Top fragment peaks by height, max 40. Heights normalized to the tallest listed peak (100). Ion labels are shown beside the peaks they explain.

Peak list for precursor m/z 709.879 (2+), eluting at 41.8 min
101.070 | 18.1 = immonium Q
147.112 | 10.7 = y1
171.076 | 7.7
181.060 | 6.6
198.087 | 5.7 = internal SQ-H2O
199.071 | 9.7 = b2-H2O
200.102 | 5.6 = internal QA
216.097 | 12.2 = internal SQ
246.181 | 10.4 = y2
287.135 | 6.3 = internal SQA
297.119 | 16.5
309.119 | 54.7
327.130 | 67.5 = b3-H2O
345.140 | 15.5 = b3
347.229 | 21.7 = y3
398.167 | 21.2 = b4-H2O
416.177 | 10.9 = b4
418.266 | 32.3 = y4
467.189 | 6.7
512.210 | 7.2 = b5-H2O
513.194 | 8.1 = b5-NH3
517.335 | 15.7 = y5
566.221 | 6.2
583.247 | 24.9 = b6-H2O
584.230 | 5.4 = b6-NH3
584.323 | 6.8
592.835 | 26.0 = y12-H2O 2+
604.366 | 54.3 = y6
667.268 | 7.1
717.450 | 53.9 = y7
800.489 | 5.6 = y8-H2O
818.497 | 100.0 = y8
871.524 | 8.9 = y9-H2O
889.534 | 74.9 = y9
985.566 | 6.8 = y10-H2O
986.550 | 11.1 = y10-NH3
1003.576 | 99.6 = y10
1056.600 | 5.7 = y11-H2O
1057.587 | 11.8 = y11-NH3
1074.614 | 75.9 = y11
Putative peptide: ESQANATLSVATVK
Match confidence: 0.99
Modified residues: none
Formula: C59H103N17O23
Bond coverage: 11 of 13
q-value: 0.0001
Species: Pisum sativum
Residues the ladder does not order: E1-Q3

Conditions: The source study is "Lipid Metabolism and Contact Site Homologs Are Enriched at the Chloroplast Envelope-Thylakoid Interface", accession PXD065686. The biological source of the sample is Lathyrus oleraceus. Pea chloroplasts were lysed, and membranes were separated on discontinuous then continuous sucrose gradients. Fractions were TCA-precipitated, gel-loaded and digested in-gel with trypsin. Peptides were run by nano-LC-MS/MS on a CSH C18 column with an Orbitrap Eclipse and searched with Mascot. Conditions of this sample: material: chloroplast membrane fraction; extract: sucrose gradient membrane fraction, in-gel tryptic digest. The protease here was trypsin. Mass spectrometer: Orbitrap Eclipse.